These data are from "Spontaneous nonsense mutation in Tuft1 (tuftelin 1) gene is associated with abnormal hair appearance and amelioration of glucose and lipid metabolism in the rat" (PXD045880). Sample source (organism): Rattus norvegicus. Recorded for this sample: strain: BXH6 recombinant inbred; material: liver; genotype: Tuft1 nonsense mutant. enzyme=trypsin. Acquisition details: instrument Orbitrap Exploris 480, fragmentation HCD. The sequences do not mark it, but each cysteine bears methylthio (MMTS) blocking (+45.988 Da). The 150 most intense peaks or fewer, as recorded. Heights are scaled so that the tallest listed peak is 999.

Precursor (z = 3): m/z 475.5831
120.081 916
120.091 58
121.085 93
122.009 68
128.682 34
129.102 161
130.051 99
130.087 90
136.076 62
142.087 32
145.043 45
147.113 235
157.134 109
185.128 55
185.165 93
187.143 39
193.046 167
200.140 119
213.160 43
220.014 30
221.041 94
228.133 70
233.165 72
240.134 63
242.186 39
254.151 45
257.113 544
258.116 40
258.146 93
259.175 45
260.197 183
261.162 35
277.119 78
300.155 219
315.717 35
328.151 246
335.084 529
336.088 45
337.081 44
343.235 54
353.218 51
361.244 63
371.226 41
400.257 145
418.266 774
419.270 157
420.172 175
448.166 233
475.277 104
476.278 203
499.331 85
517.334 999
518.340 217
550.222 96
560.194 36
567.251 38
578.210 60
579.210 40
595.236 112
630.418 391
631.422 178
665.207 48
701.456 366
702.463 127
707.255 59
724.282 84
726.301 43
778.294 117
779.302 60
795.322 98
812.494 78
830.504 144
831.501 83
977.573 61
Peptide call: CANLFEALVGTLK
Match confidence: secure, 99%
Intensity explained: 79%; Backbone bonds with an ion: 11 of 12; Species: Rattus norvegicus; Order not shown by the fragments: C1-A2
Annotated peaks: 120.081 = imm(F); 121.085 = imm(F) M+1; 122.009 = a1; 129.102 = y1-H2O; 130.087 = y1-NH3; 147.113 = y1; 157.134 = int. AL-CO; 185.128 = int. AL; 185.165 = int. LV-CO; 193.046 = a2; 200.140 = int. NL-CO; 213.160 = int. LV; 221.041 = b2; 228.133 = int. NL; 233.165 = int. LF-CO; 240.134 = int. VGT-H2O; 242.186 = y2-H2O; 258.146 = int. VGT; 259.175 = y5^2; 260.197 = y2; 261.162 = int. LF; 277.119 = int. FE; 315.717 = y6^2; 335.084 = b3; 336.088 = b3 M+1; 343.235 = y3-H2O; 361.244 = y3; 400.257 = y4-H2O; 418.266 = y4; 419.270 = y4 M+1; 420.172 = a4; 448.166 = b4; 499.331 = y5-H2O; 517.334 = y5; 518.340 = y5 M+1; 578.210 = b5-NH3; 579.210 = b5-NH3 M+1; 595.236 = b5; 630.418 = y6; 631.422 = y6 M+1; 701.456 = y7; 702.463 = y7 M+1; 707.255 = b6-NH3; 724.282 = b6; 778.294 = b7-NH3; 779.302 = b7-NH3 M+1; 795.322 = b7; 812.494 = y8-H2O; 830.504 = y8; 831.501 = y8 M+1; 977.573 = y9